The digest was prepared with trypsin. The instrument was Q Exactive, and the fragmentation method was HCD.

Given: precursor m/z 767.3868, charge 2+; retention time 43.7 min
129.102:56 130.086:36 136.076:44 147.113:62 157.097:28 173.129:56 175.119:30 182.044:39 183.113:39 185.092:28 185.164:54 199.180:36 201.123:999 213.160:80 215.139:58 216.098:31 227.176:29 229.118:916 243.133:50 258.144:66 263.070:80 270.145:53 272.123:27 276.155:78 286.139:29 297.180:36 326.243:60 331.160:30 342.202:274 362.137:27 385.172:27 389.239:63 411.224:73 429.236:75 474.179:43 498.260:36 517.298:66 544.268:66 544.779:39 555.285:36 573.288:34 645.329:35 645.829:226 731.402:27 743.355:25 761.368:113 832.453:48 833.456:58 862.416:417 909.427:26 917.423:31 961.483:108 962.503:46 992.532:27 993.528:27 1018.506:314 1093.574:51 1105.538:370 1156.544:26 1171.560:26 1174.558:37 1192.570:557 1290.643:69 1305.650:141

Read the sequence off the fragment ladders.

Precursor m/z 767.3868 at 2+ works out to 1532.759 Da neutral mass.

y ions: C-terminus first, starting mass water plus a proton (19.018):
y1 147.113: +128.095 = K
y2 276.155: +129.042 = E
y3 389.239: +113.084 = L/I
y4 517.298: +128.059 = Q
y6 761.368: +244.070 = a gap that may be D + E, or M(+15.99) + P (this step gives no order)
y7 862.416: +101.048 = T
y8 961.483: +99.067 = V
y9 1018.506: +57.023 = G
y10 1105.538: +87.032 = S
y11 1192.570: +87.032 = S
y12 1305.650: +113.080 = L/I
Last y -> MH+ (whole peptide): 228.12 = a gap that may be D + L/I, or E + V (this step gives no order)

b series, read from the N-terminus, beginning at a proton (1.007):
b2 229.118: +228.111 = a gap that may be D + L/I, or E + V, or M + P (this step gives no order)
b3 342.202: +113.084 = L/I
b4 429.236: +87.034 = S
b6 573.288: +144.052 = a gap that may be G + S (this step gives no order)

Sequence with mass gaps: [228.111]LSSGVT[244.070]QLEK. L = Leu or Ile.

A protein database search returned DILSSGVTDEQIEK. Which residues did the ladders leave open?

DI weighs 228.111, for the gap of 228.111.
DE weighs 244.070, for the gap of 244.070.
Peptide mass: 1532.757 Da (calculated).

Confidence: confident
Peak labels: y1-H2O+ (129.102), y1-NH3+ (130.086), y1+ (147.113), int. GV (157.097), int. IL-CO (199.180), a2+ (201.123), int. IE-CO (215.139), int. IL (227.176), b2+ (229.118), int. IE (243.133), y2-H2O+ (258.144), y2+ (276.155), int. SSGV (331.160), b3+ (342.202), y3+ (389.239), b4-H2O+ (411.224), b4+ (429.236), b5-H2O+ (498.260), y4+ (517.298), y10-H2O++ (544.268), b6+ (573.288), y6-H2O+ (743.355), y6+ (761.368), y7+ (862.416), y8+ (961.483), y9+ (1018.506), y10+ (1105.538), y11-H2O+ (1174.558), y11+ (1192.570), y12+ (1305.650)